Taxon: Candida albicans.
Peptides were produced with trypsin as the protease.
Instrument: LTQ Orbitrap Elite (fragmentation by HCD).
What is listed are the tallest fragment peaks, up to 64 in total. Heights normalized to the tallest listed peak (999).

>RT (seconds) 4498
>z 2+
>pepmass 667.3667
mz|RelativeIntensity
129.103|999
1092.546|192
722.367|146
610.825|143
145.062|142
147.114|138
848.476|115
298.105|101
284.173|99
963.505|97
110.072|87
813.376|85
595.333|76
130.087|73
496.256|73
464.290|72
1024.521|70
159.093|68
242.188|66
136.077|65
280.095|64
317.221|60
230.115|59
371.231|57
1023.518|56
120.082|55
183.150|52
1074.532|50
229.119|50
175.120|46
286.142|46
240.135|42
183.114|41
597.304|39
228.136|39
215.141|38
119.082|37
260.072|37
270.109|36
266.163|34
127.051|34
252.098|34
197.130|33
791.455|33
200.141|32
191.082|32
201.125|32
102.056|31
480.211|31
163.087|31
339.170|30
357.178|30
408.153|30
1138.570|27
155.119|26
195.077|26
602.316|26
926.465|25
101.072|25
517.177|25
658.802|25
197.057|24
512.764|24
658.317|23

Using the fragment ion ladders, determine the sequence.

Precursor: m/z 667.3667; charge: 2+; neutral mass: 1332.719 Da.

y series, read from the C-terminus, starting from water plus a proton (19.018):
y1 147.114: +128.096 = K
y3 317.221: +170.107 = maybe A + V, or G + L/I; order not shown
y4 464.290: +147.069 = F
y5 595.333: +131.043 = M
y7 791.455: +196.122 = maybe P + V; order not shown
y8 848.476: +57.021 = G
y9 963.505: +115.029 = D
y10 1092.546: +129.041 = E
MH+ minus the last y ion: 241.18 = maybe K + L/I; order not shown

From a start of one proton (1.007), the b ions read from the N-terminal end:
b2 242.188: +241.181 = maybe K + L/I; order not shown
b3 371.231: +129.043 = E
b? 1074.532: +703.301 = a gap of unknown composition
From: last b ion; to: whole peptide (MH+ - H2O); difference: 241.18 = maybe K + L/I; order not shown

b 1074.532 plus y 317.221 differs from the neutral mass plus two protons by 57.02 = G
b 1074.532 plus y 147.114 differs from the neutral mass plus two protons by 113.09 = L/I

What the steps support is [241.181]EDG[196.122]MFGLK; they leave the rest open. Read L as L or I.

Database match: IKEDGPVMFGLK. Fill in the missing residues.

241.181: IK, 241.179 by calculation
196.122: PV, 196.121 by calculation
The peptide's calculated mass is 1332.711 Da.

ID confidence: very strong, 99%
Marked peaks:
mz,ion
102.056,imm(E)
120.082,imm(F)
129.103,y1-H2O+
130.087,y1-NH3+
147.114,y1+
242.188,b2+
270.109,int. DGP
317.221,y3+
371.231,b3+
464.290,y4+
595.333,y5+
602.316,y11-NH3++
610.825,y11++
791.455,y7+
848.476,y8+
963.505,y9+
1074.532,b10+
1092.546,y10+